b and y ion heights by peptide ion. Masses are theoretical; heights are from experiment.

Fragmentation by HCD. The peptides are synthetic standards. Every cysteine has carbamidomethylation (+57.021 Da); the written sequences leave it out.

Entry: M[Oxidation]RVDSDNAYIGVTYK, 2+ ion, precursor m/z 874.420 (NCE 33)
147.113 <57> y1
304.144 <3> b2
310.176 <88> y2
411.224 <100> y3
417.674 <19> b7(2+)
453.193 <36> b8(2+)
510.292 <13> y4
518.239 <21> b4
534.724 <19> b9(2+)
567.314 <81> y5
591.266 <6> b10(2+)
619.777 <14> b11(2+)
680.398 <30> y6
719.835 <9> b13(2+)
720.298 <26> b6
834.341 <10> b7
843.461 <14> y7
905.378 <76> b8
914.498 <2> y8
1028.541 <12> y9
1068.442 <83> b9
1181.526 <26> b10
1230.600 <11> y11
1238.547 <36> b11
1337.615 <21> b12
1438.663 <8> b13

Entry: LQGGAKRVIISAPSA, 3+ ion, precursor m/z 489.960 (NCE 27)
177.087 <7> y2
242.150 <7> b2
274.140 <33> y3
405.751 <2> b8(2+)
462.293 <4> b9(2+)
518.835 <9> b10(2+)
562.351 <16> b11(2+)
597.870 <100> b12(2+)
646.396 <7> b13(2+)
689.912 <28> b14(2+)
923.578 <3> b9
1194.732 <3> b12

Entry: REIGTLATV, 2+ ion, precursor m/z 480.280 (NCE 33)
118.086 <52> y1
219.134 <60> y2
557.304 <41> b5
670.388 <94> b6
741.425 <100> b7
842.473 <26> b8